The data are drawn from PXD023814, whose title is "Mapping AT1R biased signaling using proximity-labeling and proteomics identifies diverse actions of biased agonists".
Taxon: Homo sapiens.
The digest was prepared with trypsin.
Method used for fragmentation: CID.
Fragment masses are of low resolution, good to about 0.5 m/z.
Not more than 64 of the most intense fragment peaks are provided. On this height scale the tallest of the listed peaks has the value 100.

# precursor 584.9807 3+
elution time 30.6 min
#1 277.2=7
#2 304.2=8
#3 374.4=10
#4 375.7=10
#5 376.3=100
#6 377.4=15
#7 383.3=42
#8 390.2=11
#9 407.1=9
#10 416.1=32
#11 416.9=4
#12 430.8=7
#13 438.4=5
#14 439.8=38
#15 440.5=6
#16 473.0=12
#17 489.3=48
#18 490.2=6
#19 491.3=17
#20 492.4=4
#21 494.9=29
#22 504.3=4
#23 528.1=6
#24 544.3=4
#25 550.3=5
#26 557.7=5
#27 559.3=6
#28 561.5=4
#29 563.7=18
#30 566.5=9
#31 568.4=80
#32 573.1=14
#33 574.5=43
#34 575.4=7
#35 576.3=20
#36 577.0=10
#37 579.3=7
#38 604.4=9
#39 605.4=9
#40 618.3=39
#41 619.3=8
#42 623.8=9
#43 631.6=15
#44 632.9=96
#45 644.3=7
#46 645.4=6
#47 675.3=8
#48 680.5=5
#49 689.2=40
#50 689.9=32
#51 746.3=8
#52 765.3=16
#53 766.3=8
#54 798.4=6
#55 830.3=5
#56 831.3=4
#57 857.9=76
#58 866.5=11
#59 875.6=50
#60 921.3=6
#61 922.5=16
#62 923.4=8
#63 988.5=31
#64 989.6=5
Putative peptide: [TMT6plex]-QC[Carbamidomethyl]DLEIM[Oxidation]EIK[TMT6plex] - very strong
PTMs: a TMT 6/10/11-plex tag on the N-terminus, carbamidomethylation on C2, oxidation on M7 and a TMT 6/10/11-plex tag on K10 | Calculated mass: 1751.9203 Da | Error: -0.0 ppm | Explained intensity: 57% | Cleavages seen: 6 of 9 | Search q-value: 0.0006 | Taxon: Homo sapiens | Neutral mass: 1751.920 Da
Peak labels: {"376.3": "y1", "377.4": "y1 M+1", "383.3": "y4 2+", "438.4": "b5 2+", "439.8": "y5 2+", "489.3": "y2", "494.9": "b6 2+", "504.3": "y6 2+", "559.3": "b7-H2O 2+", "568.4": "b7 2+", "605.4": "a3", "618.3": "y3", "619.3": "y3 M+1", "623.8": "b8-H2O 2+", "632.9": "b8 2+", "689.2": "b9 2+", "746.3": "b4", "765.3": "y4", "766.3": "y4 M+1", "875.6": "b5", "988.5": "b6", "989.6": "b6 M+1"}